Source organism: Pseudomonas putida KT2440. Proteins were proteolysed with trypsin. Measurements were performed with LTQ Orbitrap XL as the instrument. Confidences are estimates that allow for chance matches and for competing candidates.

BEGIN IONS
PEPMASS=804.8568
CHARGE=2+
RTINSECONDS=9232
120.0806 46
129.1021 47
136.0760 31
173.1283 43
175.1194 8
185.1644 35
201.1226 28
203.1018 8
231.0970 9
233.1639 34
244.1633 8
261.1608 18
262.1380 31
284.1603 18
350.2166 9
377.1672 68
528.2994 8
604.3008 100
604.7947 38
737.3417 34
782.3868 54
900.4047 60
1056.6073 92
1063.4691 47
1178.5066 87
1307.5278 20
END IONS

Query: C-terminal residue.
Lysine [K].

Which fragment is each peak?
262.1380: y2 +DK
377.1672: y3 +D
737.3417: y6 +NFV
900.4047: y7 +Y
1063.4691: y8 +Y
1178.5066: y9 +D
1307.5278: y10 +E
201.1226: b2 +LS
129.1021: y1-H2O
284.1603: b3-H2O
173.1283: a2
203.1018: internal TE-CO
231.0970: internal TE
120.0806: imm(F)
136.0760: imm(Y)

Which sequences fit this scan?
- LSTEDYYNFVDDK (confidence 99%)

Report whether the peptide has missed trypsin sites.
None present.